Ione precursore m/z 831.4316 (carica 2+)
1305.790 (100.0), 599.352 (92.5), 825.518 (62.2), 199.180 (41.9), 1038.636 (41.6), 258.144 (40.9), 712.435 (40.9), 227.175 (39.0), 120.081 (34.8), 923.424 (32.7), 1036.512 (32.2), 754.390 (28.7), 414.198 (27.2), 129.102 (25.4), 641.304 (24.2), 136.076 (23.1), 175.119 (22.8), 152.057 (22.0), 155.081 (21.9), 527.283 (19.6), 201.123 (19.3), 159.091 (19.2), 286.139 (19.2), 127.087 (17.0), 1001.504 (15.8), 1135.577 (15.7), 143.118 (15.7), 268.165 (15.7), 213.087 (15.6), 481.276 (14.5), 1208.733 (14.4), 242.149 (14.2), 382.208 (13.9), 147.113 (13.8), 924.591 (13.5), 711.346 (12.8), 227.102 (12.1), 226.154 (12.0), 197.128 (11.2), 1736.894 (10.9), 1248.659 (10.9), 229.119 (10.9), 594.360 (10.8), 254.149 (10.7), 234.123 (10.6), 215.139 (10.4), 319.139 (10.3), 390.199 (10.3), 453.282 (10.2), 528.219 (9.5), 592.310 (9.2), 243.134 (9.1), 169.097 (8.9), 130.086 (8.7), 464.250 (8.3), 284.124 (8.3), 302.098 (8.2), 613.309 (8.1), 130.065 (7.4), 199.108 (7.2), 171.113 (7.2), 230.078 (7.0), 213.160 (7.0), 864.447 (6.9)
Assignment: [Carbamidomethyl]-DLQLVLPDYFPER
Certainty: tentative, 60%
Not ruled out: D[Carbamidomethyl]LQLVLPDYFPER (doubtful, 5%); something else (doubtful, 35%)
Same sequence; the site is what is uncertain.
Explained peaks, assuming the first:
ion	m/z
a(2)	258.144
immonium F	120.081
y(7)	923.424
y(8)	1036.512
b(3)	414.198
immonium Y	136.076
y(1)	175.119
b(4)	527.283
b(2)	286.139
y(9)	1135.577
y(5)	711.346
y(10)	1248.659

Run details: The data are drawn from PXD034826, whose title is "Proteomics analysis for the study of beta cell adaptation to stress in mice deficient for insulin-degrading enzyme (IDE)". The analysed material came from Mus musculus. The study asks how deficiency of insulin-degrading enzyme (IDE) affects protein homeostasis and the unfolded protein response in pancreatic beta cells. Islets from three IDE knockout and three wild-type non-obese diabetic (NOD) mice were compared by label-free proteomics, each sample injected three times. Conditions of this sample: strain: NOD; material: pancreatic islets. The proteins underwent trypsin digestion. Measurements were performed with timsTOF as the instrument. Where isotope peaks gave a fragment's charge, it was converted to its singly charged m/z.